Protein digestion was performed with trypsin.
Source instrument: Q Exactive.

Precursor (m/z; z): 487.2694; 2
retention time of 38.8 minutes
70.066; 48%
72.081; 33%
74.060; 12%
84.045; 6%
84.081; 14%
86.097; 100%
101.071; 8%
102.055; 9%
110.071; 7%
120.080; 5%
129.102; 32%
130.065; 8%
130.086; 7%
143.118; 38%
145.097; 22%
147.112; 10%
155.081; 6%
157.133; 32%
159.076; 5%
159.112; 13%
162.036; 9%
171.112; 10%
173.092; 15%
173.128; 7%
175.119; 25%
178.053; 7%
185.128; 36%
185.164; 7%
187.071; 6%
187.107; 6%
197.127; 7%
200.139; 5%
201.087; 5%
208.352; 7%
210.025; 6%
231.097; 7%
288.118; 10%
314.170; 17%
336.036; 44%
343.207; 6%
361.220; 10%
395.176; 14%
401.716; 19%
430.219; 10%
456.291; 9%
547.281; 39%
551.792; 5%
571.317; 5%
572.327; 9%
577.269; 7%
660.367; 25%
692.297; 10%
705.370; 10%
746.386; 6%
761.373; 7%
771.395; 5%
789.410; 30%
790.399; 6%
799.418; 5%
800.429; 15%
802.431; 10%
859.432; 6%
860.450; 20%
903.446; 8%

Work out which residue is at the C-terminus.
Residue: arginine (R).

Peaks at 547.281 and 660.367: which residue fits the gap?
With a residue mass of 113.084, leucine or isoleucine (L/I) matches the gap of 113.086.

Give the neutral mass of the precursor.
The neutral mass is 972.524 Da, from (m/z − 1.00728) × 2.

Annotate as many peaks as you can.
86.097 is immonium L/I, 547.281 is y_5, 143.118 is LG-CO internal, 185.128 is b_2, 72.081 is immonium V, 157.133 is a_2, 789.410 is y_7, 660.367 is y_6, 175.119 is y_1, 860.450 is y_8, 314.170 is b_3, 173.092 is AE-CO internal, 159.112 is SV-CO internal, 171.112 is LG internal, 361.220 is y_3, 102.055 is immonium E, 187.107 is SV internal, 84.045 is immonium E-H2O, 343.207 is y_3-H2O, 187.071 is GE internal, 201.087 is AE internal, 771.395 is y_7-H2O, 159.076 is GE-CO internal, 799.418 is b_8

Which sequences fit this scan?
LAELGESVR (99%)

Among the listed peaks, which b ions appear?
b2, b3 and b8.